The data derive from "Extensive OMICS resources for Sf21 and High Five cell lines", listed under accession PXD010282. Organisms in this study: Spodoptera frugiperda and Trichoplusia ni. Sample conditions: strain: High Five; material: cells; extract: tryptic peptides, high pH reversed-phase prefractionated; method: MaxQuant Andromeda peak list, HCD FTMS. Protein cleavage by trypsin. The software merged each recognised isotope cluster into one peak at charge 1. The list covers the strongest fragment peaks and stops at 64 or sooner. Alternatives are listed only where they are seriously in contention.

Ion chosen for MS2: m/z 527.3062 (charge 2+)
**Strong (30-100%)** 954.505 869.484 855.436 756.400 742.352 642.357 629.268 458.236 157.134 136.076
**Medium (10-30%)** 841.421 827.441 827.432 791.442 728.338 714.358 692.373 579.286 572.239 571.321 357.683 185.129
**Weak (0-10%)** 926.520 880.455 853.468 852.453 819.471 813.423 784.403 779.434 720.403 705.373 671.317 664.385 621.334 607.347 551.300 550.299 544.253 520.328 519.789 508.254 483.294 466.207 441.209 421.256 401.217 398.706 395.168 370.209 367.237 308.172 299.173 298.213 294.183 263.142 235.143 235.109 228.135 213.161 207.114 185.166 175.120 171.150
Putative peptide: AIINALGPER
How sure: very high
PTMs: none
Elemental formula: C46H80N14O14
Backbone bonds with an ion: 7 of 9
Fragment matches: {"y7": 756.400, "y8": 869.484, "y4": 458.236, "y6": 642.357, "a2": 157.134, "y5": 571.321, "b2": 185.129, "int(INA)": 299.173, "y8-NH3": 852.453, "b5": 483.294, "y3": 401.217, "y1": 175.120, "b3": 298.213, "y4-NH3": 441.209}